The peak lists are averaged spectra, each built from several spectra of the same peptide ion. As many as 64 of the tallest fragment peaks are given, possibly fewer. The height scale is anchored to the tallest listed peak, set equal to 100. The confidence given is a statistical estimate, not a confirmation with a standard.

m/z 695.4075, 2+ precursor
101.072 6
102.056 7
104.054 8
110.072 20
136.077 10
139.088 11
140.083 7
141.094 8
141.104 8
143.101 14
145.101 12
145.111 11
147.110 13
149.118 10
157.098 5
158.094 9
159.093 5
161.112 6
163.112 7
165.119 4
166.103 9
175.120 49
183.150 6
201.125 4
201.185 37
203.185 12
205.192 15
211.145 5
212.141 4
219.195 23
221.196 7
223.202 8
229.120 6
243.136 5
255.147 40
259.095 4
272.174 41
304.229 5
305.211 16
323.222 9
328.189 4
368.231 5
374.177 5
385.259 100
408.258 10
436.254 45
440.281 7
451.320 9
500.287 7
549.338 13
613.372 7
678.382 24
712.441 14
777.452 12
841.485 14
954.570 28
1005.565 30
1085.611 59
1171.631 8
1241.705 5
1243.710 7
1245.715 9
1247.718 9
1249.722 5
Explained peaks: 385.259 is y3; 175.120 is y1; 436.254 is b1; 272.174 is y2; 255.147 is y2-NH3; 1005.565 is b6; 954.570 is y8; 678.382 is b3; 305.211 is intact tag; 712.441 is y6; 841.485 is y7; 549.338 is b2; 777.452 is b4; 408.258 is a1; 158.094 is y1-NH3; 104.054 is imm. M; 613.372 is y5; 102.056 is imm. E; 500.287 is y4; 229.120 is internal EV; 183.150 is internal IP-CO; 243.136 is internal LE; 211.145 is internal IP; 368.231 is y3-NH3; 201.125 is internal EV-CO; 328.189 is internal VLD
First choice: (+304.21)-MLEVLDIPR
Certainty: secure
Modifications: an iTRAQ 8-plex tag on the N-terminus; Chemical formula: C55[13C]7H108N15[15N]O17S; Intensity explained: 55%; Bond coverage: 8 of 8; Source protein: Glycerol kinase (glpK, P0A6F3)

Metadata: The sample analysed here came from Escherichia coli. Fragmentation used: HCD.